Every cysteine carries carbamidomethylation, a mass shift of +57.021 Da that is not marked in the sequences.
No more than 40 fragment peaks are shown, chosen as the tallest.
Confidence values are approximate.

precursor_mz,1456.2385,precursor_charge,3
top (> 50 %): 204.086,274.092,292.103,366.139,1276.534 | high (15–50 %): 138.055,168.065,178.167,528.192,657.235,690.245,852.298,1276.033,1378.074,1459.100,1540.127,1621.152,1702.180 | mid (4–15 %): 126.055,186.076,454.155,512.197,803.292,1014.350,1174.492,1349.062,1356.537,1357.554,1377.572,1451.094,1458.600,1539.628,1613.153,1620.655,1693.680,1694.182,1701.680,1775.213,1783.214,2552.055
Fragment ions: nothing assigned
Interpretation: unidentified
Precursor neutral mass: 4365.694 Da

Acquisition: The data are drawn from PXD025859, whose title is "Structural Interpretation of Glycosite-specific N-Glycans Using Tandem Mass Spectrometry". Recorded for this sample: organism: Mus musculus; material: brain; treatment: untreated; extract: C18 desalting, MAX then HILIC glycopeptide enrichment. The protease here was trypsin. Tandem mass spectra were obtained on Orbitrap Fusion Lumos by means of HCD fragmentation.